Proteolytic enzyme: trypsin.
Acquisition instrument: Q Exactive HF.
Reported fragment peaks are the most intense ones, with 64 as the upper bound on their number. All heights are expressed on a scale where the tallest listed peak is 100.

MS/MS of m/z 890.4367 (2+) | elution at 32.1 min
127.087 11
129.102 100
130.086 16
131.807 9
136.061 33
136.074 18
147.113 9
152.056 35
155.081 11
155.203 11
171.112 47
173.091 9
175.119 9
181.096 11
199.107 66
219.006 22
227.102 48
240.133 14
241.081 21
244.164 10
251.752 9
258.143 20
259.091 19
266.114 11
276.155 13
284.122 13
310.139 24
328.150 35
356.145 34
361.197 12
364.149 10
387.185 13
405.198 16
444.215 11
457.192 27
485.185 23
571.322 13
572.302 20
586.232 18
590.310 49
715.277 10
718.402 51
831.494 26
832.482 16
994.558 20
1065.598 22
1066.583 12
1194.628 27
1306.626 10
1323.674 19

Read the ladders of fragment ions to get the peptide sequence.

The 2+ precursor ion, m/z 890.4367, has neutral mass 1778.859 Da.

y series, C-terminal residue first, counted from water plus a proton (19.018):
y1 147.113: +128.095 = K
y2 276.155: +129.042 = E
y3 405.198: +129.043 = E
y5 590.310: +185.112 = a gap (could be G + K, in either order)
y6 718.402: +128.092 = K
y7 831.494: +113.092 = L/I
y8 994.558: +163.064 = Y
y9 1065.598: +71.040 = A
y10 1194.628: +129.030 = E
y11 1323.674: +129.046 = E
MH+ minus the last y ion: 456.19 = an unread stretch

b series from the N-terminal end, starting value H+ (1.007):
b2 199.107: +198.100 = a gap (could be P + T, in either order)
b3 328.150: +129.043 = E
b4 457.192: +129.042 = E
b5 586.232: +129.040 = E
b6 715.277: +129.045 = E

What the steps support is [gap 198.100]EEEEAYLK[gap 185.112]EEK; they leave the rest open. Read L as L or I.

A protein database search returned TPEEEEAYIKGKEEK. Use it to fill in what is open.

- TP: calculated 198.100, observed 198.100
- GK: calculated 185.116, observed 185.112
The whole peptide comes to 1778.857 Da, against 1778.859 measured.

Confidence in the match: near certain
Annotated peaks:
y1-H2O	129.102
b2	199.107
y6	718.402
y5	590.310
PE internal	227.102
a2	171.112
b3	328.150
PEE internal	356.145
y10	1194.628
b4	457.192
y7	831.494
b3-H2O	310.139
PEEE internal	485.185
y9	1065.598
EE-H2O internal	241.081
y5-H2O	572.302
y2-H2O	258.143
y8	994.558
EE internal	259.091
y11	1323.674
b5	586.232
imm Y	136.074
y3	405.198
y1-NH3	130.086
y3-H2O	387.185
y2	276.155
b2-H2O	181.096
EAY internal	364.149
b6	715.277
y1	147.113